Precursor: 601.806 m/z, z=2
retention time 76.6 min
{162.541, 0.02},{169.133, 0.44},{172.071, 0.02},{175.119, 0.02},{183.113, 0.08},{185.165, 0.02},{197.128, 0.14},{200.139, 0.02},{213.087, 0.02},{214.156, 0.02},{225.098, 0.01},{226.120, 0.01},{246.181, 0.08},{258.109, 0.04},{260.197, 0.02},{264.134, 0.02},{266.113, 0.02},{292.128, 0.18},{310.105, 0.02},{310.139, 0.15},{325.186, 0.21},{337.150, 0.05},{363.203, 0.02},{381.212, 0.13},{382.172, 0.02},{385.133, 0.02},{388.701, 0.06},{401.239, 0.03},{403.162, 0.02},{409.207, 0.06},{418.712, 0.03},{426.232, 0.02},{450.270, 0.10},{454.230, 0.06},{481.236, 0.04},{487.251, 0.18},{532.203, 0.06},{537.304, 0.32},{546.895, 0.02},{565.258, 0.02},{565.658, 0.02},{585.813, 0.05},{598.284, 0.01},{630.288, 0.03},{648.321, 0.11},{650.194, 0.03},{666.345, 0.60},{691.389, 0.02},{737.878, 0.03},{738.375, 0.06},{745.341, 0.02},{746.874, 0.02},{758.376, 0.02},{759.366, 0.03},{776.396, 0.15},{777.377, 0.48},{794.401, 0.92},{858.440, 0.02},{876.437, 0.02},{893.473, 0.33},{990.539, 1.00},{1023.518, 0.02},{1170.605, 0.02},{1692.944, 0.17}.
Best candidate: (pyro)-QTPVQESGFVK
Estimated probability: 0.99
Calculated monoisotopic mass: 1201.5979 Da
Cleavages seen: 7 of 10
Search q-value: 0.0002
Protein match: Drebrin (dbn1, A0A6P6IUM6)
Position in protein: 395-405
Observed mass: 1201.597 Da
Order not fixed by the main ion series: Q1-T2, G8-F9, V10-K11
Annotation:
{162.541, 0.02} ?,{169.133, 0.44} int. PV-CO,{172.071, 0.02} ?,{175.119, 0.02} ?,{183.113, 0.08} ?,{185.165, 0.02} ?,{197.128, 0.14} int. PV,{200.139, 0.02} ?,{213.087, 0.02} b(2),{214.156, 0.02} ?,{225.098, 0.01} ?,{226.120, 0.01} ?,{246.181, 0.08} y(2),{258.109, 0.04} int. QE,{260.197, 0.02} ?,{264.134, 0.02} ?,{266.113, 0.02} ?,{292.128, 0.18} b(3)-H2O,{310.105, 0.02} ?,{310.139, 0.15} b(3),{325.186, 0.21} int. PVQ,{337.150, 0.05} ?,{363.203, 0.02} ?,{381.212, 0.13} a(4),{382.172, 0.02} ?,{385.133, 0.02} ?,{388.701, 0.06} y(7)-H2O 2+,{401.239, 0.03} ?,{403.162, 0.02} ?,{409.207, 0.06} b(4),{418.712, 0.03} ?,{426.232, 0.02} int. TPVQ,{450.270, 0.10} y(4),{454.230, 0.06} int. PVQE,{481.236, 0.04} ?,{487.251, 0.18} y(9)-NH3 2+,{532.203, 0.06} ?,{537.304, 0.32} y(5),{546.895, 0.02} ?,{565.258, 0.02} ?,{565.658, 0.02} ?,{585.813, 0.05} ?,{598.284, 0.01} int. PVQESG,{630.288, 0.03} ?,{648.321, 0.11} ?,{650.194, 0.03} ?,{666.345, 0.60} y(6),{691.389, 0.02} ?,{737.878, 0.03} ?,{738.375, 0.06} ?,{745.341, 0.02} ?,{746.874, 0.02} ?,{758.376, 0.02} ?,{759.366, 0.03} ?,{776.396, 0.15} y(7)-H2O,{777.377, 0.48} y(7)-NH3,{794.401, 0.92} y(7),{858.440, 0.02} ?,{876.437, 0.02} y(8)-NH3,{893.473, 0.33} y(8),{990.539, 1.00} ?,{1023.518, 0.02} ?,{1170.605, 0.02} ?,{1692.944, 0.17} ?.

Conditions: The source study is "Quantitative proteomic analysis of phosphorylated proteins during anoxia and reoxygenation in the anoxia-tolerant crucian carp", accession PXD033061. Species sampled: Carassius carassius. Sample conditions: material: brain; extract: phosphopeptides (TiO2 enrichment). Enzymatic digestion was performed using trypsin. Instrument | Q Exactive.